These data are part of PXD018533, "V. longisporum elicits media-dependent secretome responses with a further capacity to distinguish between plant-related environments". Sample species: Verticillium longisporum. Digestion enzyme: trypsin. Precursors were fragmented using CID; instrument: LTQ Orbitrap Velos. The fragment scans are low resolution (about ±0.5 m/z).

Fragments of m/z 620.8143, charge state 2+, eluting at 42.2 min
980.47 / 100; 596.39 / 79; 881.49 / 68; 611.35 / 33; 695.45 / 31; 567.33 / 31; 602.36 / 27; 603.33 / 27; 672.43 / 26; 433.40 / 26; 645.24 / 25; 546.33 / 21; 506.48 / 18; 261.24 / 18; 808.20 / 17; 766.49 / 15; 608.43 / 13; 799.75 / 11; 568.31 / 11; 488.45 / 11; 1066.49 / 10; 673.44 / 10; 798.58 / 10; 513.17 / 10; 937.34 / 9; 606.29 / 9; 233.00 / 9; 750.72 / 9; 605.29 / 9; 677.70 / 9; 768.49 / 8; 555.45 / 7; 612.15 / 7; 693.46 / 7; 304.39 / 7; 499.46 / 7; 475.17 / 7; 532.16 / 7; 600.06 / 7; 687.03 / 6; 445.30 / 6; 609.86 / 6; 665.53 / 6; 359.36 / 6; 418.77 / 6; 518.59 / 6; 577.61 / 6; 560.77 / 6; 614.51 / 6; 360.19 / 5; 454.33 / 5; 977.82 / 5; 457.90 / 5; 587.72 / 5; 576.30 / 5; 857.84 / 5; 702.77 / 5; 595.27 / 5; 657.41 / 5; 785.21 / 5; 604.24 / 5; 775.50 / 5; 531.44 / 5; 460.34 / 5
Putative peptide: LFVDAVYEER (99%)
Modifications: none
Error: +0.4 ppm
Bonds covered: 8 of 9
Peak annotations:
304.39 → y2 +ER
433.40 → y3 +E
596.39 → y4 +Y
695.45 → y5 +V
766.49 → y6 +A
881.49 → y7 +D
980.47 → y8 +V
261.24 → b2 +LF
475.17 → b4 +VD
546.33 → b5 +A
645.24 → b6 +V
937.34 → b8 +YE
1066.49 → b9 +E
611.35 → prec-H2O^2+